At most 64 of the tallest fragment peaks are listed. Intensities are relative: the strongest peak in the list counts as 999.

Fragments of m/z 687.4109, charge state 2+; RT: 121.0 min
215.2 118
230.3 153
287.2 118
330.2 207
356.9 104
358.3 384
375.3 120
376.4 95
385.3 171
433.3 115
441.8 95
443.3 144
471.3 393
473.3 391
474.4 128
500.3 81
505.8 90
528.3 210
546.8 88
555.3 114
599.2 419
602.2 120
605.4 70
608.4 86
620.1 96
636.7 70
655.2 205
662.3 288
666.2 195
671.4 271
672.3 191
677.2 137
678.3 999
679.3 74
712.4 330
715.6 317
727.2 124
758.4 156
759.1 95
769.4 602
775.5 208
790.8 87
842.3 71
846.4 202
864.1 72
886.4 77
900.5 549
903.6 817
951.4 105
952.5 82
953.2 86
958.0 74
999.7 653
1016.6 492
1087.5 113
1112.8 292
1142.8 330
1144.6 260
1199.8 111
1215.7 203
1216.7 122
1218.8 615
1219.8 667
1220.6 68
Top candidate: [TMT6plex]-GALGALGMVISR, probability 99%
Theoretical neutral mass: 1372.8063 Da; Explained intensity: 55%; Bond coverage: 11 of 11; Source protein: Narbonolide/10-deoxymethynolide synthase PikA1 (PAPYR_8948, A0ABQ8U9J5); Position in protein: 13151-13162; Measured neutral mass: 1372.807 Da; Specificity: one end was not made by the enzyme; Order taken from the database: none
Fragment assignments: 678.3: p-H2O 2+, 903.6: y9, 999.7: b9, 769.4: b7, 900.5: b8, 1016.6: y10, 599.2: b5, 471.3: b3, 358.3: b2, 712.4: b6, 1112.8: b10, 662.3: y6, 528.3: b4, 775.5: y7, 330.2: a2, 846.4: y8, 758.4: y7-NH3, 443.3: a3, 375.3: y3, 287.2: b1, 1087.5: y11, 1199.8: b11, 500.3: a4, 886.4: y9-NH3, 605.4: y5

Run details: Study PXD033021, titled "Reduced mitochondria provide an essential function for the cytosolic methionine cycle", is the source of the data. The sample analysed here came from Paratrimastix pyriformis. Sample conditions: material: cells; tmt channels: differential centrifugation subcellular fractions (LOPIT). The digesting enzyme was trypsin. Acquired on Orbitrap Fusion with CID. Fragments were measured at unit resolution, so match them within 0.5 m/z.